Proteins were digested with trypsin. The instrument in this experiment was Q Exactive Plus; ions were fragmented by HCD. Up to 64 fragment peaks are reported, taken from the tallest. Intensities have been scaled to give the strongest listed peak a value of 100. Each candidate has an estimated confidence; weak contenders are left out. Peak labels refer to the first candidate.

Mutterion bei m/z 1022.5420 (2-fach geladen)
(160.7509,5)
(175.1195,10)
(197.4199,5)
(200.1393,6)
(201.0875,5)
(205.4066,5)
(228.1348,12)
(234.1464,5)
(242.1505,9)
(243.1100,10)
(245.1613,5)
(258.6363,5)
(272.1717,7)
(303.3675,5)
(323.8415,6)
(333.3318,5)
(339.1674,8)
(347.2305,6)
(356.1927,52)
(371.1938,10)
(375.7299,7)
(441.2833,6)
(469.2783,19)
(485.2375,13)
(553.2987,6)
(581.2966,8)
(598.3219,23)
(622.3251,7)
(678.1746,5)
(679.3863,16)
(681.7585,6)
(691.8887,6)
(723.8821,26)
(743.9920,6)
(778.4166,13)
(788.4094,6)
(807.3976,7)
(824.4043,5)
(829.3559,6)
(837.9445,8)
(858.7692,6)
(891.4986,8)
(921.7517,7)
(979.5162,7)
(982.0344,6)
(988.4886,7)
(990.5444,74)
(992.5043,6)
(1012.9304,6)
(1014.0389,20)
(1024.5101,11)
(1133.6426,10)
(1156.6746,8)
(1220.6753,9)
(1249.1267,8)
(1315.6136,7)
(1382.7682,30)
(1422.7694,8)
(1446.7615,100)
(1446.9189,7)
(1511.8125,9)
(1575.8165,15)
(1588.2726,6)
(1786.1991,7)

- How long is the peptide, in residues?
  It has 18 residues.

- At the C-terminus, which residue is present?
  Lysine (K).

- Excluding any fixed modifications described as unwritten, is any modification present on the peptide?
  Yes. To report: oxidation on M15.

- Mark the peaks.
  234.1464 is y2+ +SK; 347.2305 is y3+ +L; 622.3251 is y5+ +QM(ox); 778.4166 is y7+ +GV; 891.4986 is y8+ +L; 1133.6426 is y10+ +NK; 1220.6753 is y11+ +S; 1446.7615 is y13+ +PE; 723.8821 is y13++; 1575.8165 is y14+ +E; 788.4094 is y14++; 228.1348 is b2+ +LN; 356.1927 is b3+ +Q; 469.2783 is b4+ +L; 598.3219 is b5+ +E; 824.4043 is b7+ +PE; 1422.7694 is b13+; 1156.6746 is y11-CH4SO+; 1382.7682 is y13-CH4SO+; 691.8887 is y13-CH4SO++; 1511.8125 is y14-CH4SO+; 339.1674 is b3-NH3+; 581.2966 is b5-NH3+; 807.3976 is b7-NH3+; 200.1393 is a2+; 441.2833 is a4+; 990.5444 is prec-CH4SO++; 1014.0389 is prec-NH3++; 242.1505 is internal-QL; 243.1100 is internal-NQ; 371.1938 is internal-QLE; 485.2375 is internal-NQLE

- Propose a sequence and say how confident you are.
  LNQLEPESNKLGVQM(ox)LSK
Chance of being right: 99%
Also possible: none

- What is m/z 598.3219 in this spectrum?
  The ion b5+ gives the peak at m/z 598.3219; it corresponds to the first 5 residues (LNQLE), charge 1+.

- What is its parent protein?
  Ctr9, isoform A (Ctr9, Q7K0X3), residues 243 to 260.

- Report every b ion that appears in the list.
  b2, b3, b4, b5, b7 and b13.

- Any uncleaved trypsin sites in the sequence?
  The missed-cleavage count is 1, with no cut after K10.